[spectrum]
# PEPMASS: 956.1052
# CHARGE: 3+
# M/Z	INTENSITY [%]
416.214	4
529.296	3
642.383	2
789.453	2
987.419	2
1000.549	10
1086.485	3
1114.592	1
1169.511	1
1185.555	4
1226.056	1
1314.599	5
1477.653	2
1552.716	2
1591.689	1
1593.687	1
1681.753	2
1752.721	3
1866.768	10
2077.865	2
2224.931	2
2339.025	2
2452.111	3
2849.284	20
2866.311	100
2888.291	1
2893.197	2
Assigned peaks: 416.214 (y4); 529.296 (y5 +I); 642.383 (y6 +I); 789.453 (y7 +F); 1000.549 (y9 +PN); 1114.592 (y10 +N); 1552.716 (y13 +YDC[+57.0215]); 1681.753 (y14 +E); 987.419 (b8); 1086.485 (b9 +V); 1185.555 (b10 +V); 1314.599 (b11 +E); 1477.653 (b12 +Y); 1752.721 (b14 +DC[+57.0215]); 1866.768 (b15 +N); 2077.865 (b17 +PN); 2224.931 (b18 +F); 1169.511 (b19²⁺ +I); 1226.056 (b20²⁺ +I); 2866.311 (prec)
Suggested sequence: KEEYGHNEVVEYDC[+57.0215]NPNFIIN[+0.9840]GPK, fairly confident
Chemical formula: C126H184N32O43S | Calculated monoisotopic mass: 2865.2916 Da | Backbone bonds with an ion: 11 of 23 | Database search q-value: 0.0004 | Protein: Complement factor H-related protein 5 (CFHR5, Q9BXR6) | Protein's organism: Homo sapiens | Observed mass: 2865.294 Da | Residues the ladder does not order: K1-E8, D13-C14, P16-N17, N21-K24

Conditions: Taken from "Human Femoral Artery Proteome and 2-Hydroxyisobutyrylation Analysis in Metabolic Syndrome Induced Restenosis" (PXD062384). organism=Homo sapiens. The digesting enzyme was trypsin. The peptides were measured on timsTOF Pro. Multiply charged fragments may be listed at their singly charged m/z, since the data were charge-deconvoluted.